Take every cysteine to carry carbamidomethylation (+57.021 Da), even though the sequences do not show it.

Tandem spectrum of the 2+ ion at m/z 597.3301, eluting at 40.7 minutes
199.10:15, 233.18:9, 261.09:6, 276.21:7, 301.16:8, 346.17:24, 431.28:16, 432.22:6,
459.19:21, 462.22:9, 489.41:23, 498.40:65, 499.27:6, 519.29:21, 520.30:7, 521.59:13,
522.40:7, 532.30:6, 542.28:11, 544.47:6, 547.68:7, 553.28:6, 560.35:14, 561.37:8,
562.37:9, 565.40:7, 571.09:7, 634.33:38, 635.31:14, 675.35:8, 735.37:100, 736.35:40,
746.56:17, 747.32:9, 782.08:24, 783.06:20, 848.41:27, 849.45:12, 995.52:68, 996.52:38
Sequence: VVFITDGSVTR (99%)
Elemental formula: C53H88N14O17 | Mass error: +0.4 ppm | Explained intensity: 78%
Assigned peaks:
m/z 735.37: y7
m/z 995.52: y9
m/z 498.40: y9++
m/z 736.35: y7 M+1
m/z 996.52: y9 M+1
m/z 634.33: y6
m/z 848.41: y8
m/z 346.17: b3
m/z 489.41: y9-H2O++
m/z 519.29: y5
m/z 459.19: b4
m/z 431.28: a4
m/z 199.10: b2
m/z 635.31: y6 M+1
m/z 560.35: b5
m/z 849.45: y8 M+1
m/z 542.28: b5-H2O
m/z 462.22: y4
m/z 675.35: b6
m/z 520.30: y5 M+1
m/z 276.21: y2
m/z 547.68: y10++
m/z 532.30: a5

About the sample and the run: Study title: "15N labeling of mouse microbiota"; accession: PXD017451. The study follows the in vivo turnover of gut microbiota proteins in mice by feeding a 15N-labelled diet and collecting stool over 10 time points. Heavy-labelled samples were mixed 1:1 with an unlabelled day 0 reference and analysed by metaproteomics with protein stable isotope probing. Stool protein extracted with SDS/urea buffer; day 0 light sample spiked 1:1 into each 15N-labelled sample; in-solution trypsin digestion; LC-MS/MS on LTQ Orbitrap Elite. The sample: organism: Mus musculus gut microbiota; material: stool; treatment: 15N-labelled diet; mixture: labelled sample plus unlabelled day 0 reference. Digest: trypsin. MS2 spectra: CID, acquired on LTQ Orbitrap Elite. The fragment scans are low resolution (about ±0.5 m/z).